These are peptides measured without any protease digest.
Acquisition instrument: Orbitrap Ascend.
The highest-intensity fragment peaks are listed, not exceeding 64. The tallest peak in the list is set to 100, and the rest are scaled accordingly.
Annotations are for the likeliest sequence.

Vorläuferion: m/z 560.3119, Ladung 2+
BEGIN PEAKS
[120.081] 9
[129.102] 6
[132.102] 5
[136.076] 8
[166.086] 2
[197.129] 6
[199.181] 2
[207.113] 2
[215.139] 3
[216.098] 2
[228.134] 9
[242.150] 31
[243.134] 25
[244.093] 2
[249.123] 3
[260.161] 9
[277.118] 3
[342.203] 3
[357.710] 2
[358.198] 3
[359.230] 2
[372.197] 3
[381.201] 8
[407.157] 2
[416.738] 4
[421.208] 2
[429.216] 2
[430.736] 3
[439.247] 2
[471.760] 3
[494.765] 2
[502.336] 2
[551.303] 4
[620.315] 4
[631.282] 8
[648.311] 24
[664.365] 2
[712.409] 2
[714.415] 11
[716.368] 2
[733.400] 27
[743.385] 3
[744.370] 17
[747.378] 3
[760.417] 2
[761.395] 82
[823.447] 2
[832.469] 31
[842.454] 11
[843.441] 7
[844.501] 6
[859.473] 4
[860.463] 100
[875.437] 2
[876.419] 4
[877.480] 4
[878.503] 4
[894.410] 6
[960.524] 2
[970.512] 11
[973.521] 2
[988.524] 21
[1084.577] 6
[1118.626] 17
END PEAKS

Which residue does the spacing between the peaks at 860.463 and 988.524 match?
The gap equals 128.061 and corresponds to glutamine (Q), which has a residue mass of 128.059.

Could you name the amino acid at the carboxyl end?
Leucine or isoleucine (L/I)

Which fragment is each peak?
132.102 = y1, 260.161 = y2, 359.230 = y3, 648.311 = b5, 761.395 = b6, 381.201 = b6++, 860.463 = b7, 430.736 = b7++, 988.524 = b8, 494.765 = b8++, 242.150 = y2-H2O, 243.134 = y2-NH3, 342.203 = y3-NH3, 631.282 = b5-NH3, 743.385 = b6-H2O, 744.370 = b6-NH3, 372.197 = b6-H2O++, 842.454 = b7-H2O, 843.441 = b7-NH3, 970.512 = b8-H2O, 620.315 = a5, 733.400 = a6, 832.469 = a7, 960.524 = a8, 551.303 = precursor-H2O++, 228.134 = internal VQ, 136.076 = immonium Y

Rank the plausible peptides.
QERAYIVQL (very strong, 99%)

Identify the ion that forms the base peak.
The ion at m/z 860.463 is b7, corresponding to the first 7 residues (QERAYIV), charge 1+.

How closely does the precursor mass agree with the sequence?
Theory gives m/z 560.3115; the error is then +0.7 ppm.

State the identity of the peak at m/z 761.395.
The peak at m/z 761.395 is assigned to b6, which represents the first 6 residues (QERAYI), charge 1+.

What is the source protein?
Splicing factor 1 (SF1, Q15637), residues 48 to 56.